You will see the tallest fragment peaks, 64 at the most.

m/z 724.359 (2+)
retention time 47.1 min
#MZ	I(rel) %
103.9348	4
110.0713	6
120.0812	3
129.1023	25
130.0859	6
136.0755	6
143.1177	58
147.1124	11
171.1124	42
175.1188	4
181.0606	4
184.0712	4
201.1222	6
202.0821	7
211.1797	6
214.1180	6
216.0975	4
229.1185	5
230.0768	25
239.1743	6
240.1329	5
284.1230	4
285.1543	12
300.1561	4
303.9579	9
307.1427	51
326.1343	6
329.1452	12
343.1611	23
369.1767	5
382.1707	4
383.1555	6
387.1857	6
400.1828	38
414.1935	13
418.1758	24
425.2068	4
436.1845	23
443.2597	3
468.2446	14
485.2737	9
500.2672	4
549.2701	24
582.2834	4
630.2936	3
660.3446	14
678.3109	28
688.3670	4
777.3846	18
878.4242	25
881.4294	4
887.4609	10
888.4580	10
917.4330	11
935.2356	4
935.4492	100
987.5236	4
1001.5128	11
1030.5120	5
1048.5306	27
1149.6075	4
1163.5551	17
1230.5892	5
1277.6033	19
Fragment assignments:
147.1124: y1 +K
307.1427: y2 +C(+57.02)
436.1845: y3 +E
549.2701: y4 +I
678.3109: y5 +E
777.3846: y6 +V
878.4242: y7 +T
935.4492: y8 +G
1048.5306: y9 +L
1163.5551: y10 +D
582.2834: y10(2+)
1277.6033: y11 +N
171.1124: b2 +AV
285.1543: b3 +N
400.1828: b4 +D
129.1023: y1-H2O
130.0859: y1-NH3
418.1758: y3-H2O
917.4330: y8-H2O
1030.5120: y9-H2O
630.2936: y11-H2O(2+)
382.1707: b4-H2O
383.1555: b4-NH3
881.4294: b9-H2O
143.1177: a2
201.1222: internal TV
202.0821: internal ND-CO
214.1180: internal VN
229.1185: internal DL
230.0768: internal ND
329.1452: internal VND
343.1611: internal NDL
387.1857: internal DLGT
Peptide candidates:
- AVNDLGTVEIEC(+57.02)K	secure, 99%
Chemical formula: C60H102N16O23S
Intensity explained: 78%
From protein: Myosin-binding protein C, slow-type (Mybpc1, A0A571BEN1)
Residues: 1090-1102
Species: Mus musculus
Observed mass: 1446.703 Da
Order not shown by the fragments: A1-V2

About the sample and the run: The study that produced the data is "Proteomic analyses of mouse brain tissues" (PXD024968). Organism of origin: Mus musculus. Proteins were proteolysed with trypsin. The measurements used Q Exactive HF as the mass spectrometer and HCD for fragmentation.